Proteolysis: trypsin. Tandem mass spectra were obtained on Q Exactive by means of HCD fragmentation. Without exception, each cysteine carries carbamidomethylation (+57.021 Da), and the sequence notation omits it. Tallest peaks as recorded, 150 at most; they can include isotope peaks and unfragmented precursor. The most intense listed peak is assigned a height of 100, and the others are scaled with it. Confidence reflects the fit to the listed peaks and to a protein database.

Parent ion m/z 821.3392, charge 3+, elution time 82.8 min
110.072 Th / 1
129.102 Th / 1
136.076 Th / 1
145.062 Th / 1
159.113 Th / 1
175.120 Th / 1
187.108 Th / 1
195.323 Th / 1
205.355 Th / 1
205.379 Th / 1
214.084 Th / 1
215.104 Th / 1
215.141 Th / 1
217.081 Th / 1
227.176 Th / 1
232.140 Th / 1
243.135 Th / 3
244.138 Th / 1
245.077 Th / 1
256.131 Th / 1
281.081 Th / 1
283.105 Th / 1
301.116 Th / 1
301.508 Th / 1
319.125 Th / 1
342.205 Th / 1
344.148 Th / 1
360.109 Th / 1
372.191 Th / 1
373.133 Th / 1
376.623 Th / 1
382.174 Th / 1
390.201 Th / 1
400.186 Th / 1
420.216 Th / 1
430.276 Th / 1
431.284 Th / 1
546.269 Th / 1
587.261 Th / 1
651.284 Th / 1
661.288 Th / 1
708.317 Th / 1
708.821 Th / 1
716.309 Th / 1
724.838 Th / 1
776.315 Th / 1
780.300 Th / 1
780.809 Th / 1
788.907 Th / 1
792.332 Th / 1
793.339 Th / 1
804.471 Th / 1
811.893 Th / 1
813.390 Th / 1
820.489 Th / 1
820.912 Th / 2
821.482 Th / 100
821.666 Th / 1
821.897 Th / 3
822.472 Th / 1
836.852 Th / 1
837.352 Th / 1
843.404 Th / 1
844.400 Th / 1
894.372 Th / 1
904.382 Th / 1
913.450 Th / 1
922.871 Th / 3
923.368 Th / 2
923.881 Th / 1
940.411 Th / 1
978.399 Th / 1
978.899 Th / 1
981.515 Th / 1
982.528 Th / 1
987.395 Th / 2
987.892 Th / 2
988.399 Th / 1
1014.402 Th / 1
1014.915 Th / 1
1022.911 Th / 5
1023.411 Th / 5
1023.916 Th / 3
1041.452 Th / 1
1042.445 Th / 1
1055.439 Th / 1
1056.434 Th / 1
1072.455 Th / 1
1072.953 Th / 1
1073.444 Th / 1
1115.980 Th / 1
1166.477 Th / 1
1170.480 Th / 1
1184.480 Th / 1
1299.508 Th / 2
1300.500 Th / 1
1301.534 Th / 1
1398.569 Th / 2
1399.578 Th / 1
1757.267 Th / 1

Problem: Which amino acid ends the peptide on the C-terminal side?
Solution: The residue is arginine (R).

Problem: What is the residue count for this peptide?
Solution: Length: 23 residues.

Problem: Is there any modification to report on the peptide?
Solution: No reportable modification.

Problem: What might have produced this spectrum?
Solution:
1) GSSSVAEGDIEEMEHQDDGQEGR	0.99

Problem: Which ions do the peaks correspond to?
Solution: 110.072 = Imm-H | 145.062 = b2 | 159.113 = internal SV-CO | 175.120 = y1 | 187.108 = internal SV | 214.084 = b3-H2O | 215.141 = internal IE-CO | 232.140 = y2 | 243.135 = internal IE | 244.138 = internal IE M+1 | 301.116 = b4-H2O | 319.125 = b4 | 400.186 = b5-H2O | 546.269 = y5 | 661.288 = y6 | 776.315 = y7 | 780.300 = y13^2+ | 780.809 = y13^2+ M+1 | 836.852 = y14^2+ | 837.352 = y14^2+ M+1 | 894.372 = y15^2+ | 904.382 = y8 | 922.871 = y16^2+ | 923.368 = y16^2+ M+1 | 978.399 = b19-H2O^2+ | 978.899 = b19-H2O^2+ M+1 | 987.395 = b19^2+ | 987.892 = b19^2+ M+1 | 988.399 = b19^2+ M+2 | 1014.402 = y18-NH3^2+ | 1022.911 = y18^2+ | 1023.411 = y18^2+ M+1 | 1023.916 = y18^2+ M+2 | 1041.452 = y9 | 1072.455 = y19^2+ | 1072.953 = y19^2+ M+1 | 1115.980 = y20^2+ | 1170.480 = y10 | 1301.534 = y11

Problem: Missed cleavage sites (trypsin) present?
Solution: Zero.

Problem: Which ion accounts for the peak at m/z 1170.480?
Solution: The ion observed at m/z 1170.480 is y10. It represents the last 10 residues (EHQDDGQEGR), charge 1+.

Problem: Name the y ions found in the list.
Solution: y1, y2, y5, y6, y7, y8, y9, y10, y11, y13, y14, y15, y16, y18, y19 and y20.

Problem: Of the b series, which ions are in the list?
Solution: b2, b4 and b19.